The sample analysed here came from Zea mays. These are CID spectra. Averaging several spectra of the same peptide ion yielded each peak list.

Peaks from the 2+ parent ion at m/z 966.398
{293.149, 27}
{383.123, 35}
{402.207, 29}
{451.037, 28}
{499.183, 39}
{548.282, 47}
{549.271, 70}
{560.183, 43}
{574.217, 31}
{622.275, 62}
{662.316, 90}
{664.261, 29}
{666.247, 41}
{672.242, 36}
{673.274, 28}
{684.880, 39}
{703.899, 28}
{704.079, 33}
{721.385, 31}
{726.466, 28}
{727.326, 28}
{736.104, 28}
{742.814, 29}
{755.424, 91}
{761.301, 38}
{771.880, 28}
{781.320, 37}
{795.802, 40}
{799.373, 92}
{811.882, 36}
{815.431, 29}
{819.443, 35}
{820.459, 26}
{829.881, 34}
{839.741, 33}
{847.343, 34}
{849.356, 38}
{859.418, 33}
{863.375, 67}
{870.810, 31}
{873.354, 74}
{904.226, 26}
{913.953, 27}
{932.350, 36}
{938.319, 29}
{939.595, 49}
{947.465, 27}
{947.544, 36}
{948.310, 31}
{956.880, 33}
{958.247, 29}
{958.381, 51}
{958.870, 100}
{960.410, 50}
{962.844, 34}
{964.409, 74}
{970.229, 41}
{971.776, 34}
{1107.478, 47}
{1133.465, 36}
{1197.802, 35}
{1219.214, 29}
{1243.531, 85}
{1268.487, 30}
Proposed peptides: {"GESNWDHFC[+57.0215]HNFPER": 0.99}
Chemical formula: C84H110N26O26S | Calculated mass: 1930.7805 Da | Intensity explained: 21% | Taxon: Zea mays
What each peak is:
m/z 548.28: y4
m/z 662.32: y5
m/z 799.37: y6
m/z 1243.53: y9
m/z 622.28: y9^2
m/z 873.35: y13^2
m/z 574.22: b5
m/z 870.81: b14-17^2
m/z 560.18: int. DHFC[+57.0215]